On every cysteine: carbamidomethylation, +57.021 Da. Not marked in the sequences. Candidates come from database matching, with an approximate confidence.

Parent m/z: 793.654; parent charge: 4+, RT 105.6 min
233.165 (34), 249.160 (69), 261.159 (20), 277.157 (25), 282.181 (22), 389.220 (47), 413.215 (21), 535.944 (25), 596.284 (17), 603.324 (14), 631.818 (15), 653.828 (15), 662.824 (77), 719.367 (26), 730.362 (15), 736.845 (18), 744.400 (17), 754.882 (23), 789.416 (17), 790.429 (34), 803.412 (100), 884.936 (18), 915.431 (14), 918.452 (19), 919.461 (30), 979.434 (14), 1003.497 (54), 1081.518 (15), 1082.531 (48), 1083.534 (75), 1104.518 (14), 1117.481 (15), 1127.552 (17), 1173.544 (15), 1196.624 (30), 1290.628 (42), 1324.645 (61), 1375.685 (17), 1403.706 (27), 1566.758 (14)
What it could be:
#1 YLEANDRIESVLYPALPSHPQHEVHEK (0.90)
Intensity explained: 57%
Backbone bonds with an ion: 11 of 26
Organism: Caenorhabditis elegans
Observed mass: 3170.587 Da
Order taken from the database: Y1-L2, E3-E9, P17-H19, P20-V24, H25-K27
Assignments:
- a2, 249.160
- b2, 277.157
- internal PAL, 282.181
- y3, 413.215
- y14+++, 535.944
- b10++, 596.284
- internal PALPSH, 603.324
- y11-H2O++, 653.828
- y11++, 662.824
- y12++, 719.367
- y13++, 754.882
- y14++, 803.412
- y15++, 884.936
- y8, 1003.497
- b9, 1104.518
- b10-H2O, 1173.544
- b11, 1290.628
- y11, 1324.645
- b12, 1403.706
- b13, 1566.758

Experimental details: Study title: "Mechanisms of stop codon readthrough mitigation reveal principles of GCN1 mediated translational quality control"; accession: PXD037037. Organisms in this study: Caenorhabditis elegans and Homo sapiens. enzyme=trypsin. Fragmentation by HCD; spectra measured on Q Exactive HF.